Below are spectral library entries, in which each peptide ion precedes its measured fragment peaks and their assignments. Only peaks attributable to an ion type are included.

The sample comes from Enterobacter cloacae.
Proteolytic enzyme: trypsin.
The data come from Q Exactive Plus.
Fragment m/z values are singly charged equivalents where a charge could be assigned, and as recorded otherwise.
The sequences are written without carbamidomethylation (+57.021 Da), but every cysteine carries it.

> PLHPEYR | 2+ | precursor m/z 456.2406
70.066	27	immonium P
84.045	2	immonium E-H2O
86.097	11	immonium L/I
110.072	87	immonium H
136.076	2	immonium Y
158.093	1	y1-NH3
175.119	8	y1
183.150	19	a2
211.144	4	b2
223.156	2	internal-LH-CO
227.103	2	internal-PE
235.119	3	internal-HP
251.151	11	internal-LH
321.156	3	y2-NH3
330.192	1	b3-H2O
338.182	27	y2
348.203	14	b3
467.225	3	y3
546.266	1	y4-H2O
547.252	5	y4-NH3
564.279	100	y4
683.326	11	y5-H2O
684.313	1	y5-NH3
701.337	68	y5
814.421	8	y6
911.475	7	precursor
Assignment confidence: 99%

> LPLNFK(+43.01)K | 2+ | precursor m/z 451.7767
70.066	79	immonium P
84.081	14	immonium K-NH3
86.097	97	immonium L/I
120.081	2	immonium F
129.103	21	y1-H2O
130.087	7	y1-NH3
147.113	15	y1
183.150	50	a2
211.144	31	b2
228.134	3	internal-LN
301.188	2	y2-NH3
318.214	6	y2
319.176	2	internal-FK(+43.01)
325.188	8	internal-PLN
375.203	2	internal-LNF
433.221	2	internal-NFK(+43.01)
465.282	5	y3
472.258	4	internal-PLNF
562.299	8	y4-NH3
579.325	27	y4
585.343	2	b5
675.381	14	y5-NH3
692.409	20	y5
772.436	67	y6-NH3
789.463	100	y6
Assignment confidence: 90%